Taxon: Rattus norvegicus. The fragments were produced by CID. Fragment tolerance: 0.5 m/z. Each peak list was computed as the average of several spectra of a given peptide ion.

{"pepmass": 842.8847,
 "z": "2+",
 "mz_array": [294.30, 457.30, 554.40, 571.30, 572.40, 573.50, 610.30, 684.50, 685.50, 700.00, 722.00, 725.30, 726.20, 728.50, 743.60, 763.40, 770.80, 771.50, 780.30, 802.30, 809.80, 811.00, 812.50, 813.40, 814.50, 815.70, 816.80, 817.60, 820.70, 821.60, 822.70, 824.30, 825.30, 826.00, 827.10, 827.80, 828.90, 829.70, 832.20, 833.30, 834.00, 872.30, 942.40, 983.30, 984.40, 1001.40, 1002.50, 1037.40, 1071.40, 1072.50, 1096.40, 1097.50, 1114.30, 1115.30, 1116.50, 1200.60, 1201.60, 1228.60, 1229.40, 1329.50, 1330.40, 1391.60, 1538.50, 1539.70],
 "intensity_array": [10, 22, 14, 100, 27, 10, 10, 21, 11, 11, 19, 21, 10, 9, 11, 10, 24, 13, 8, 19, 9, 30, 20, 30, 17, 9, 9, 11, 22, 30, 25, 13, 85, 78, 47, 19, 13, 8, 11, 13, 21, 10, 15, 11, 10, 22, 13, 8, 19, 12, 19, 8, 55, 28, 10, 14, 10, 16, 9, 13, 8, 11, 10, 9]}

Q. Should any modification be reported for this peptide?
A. Yes, the peptide bears oxidation on M12.

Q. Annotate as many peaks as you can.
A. y2 294.30; y3 or a4 457.30; y4 571.30; y4 isotope 572.40; y5 684.50; y5 isotope 685.50; y11^2+ 722.00; b6-H2O 725.30; b6-H2O isotope 726.20; y6 813.40; y6 isotope 814.50; parent-H2O^2+ 834.00; b7 872.30; y7 942.40; b8-H2O 983.30; b8 1001.40; b8 isotope 1002.50; y8 1071.40; y8 isotope 1072.50; b9-H2O 1096.40; b9-H2O isotope 1097.50; b9 1114.30; b9 isotope 1115.30; y9 1200.60; y9 isotope 1201.60; b10 1228.60; b10 isotope 1229.40; y10 1329.50; y10 isotope 1330.40; b11 1391.60; b12 1538.50; b12 isotope 1539.70

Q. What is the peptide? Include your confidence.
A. EIIEEEEEINYM[+15.9949]K
Match confidence: confident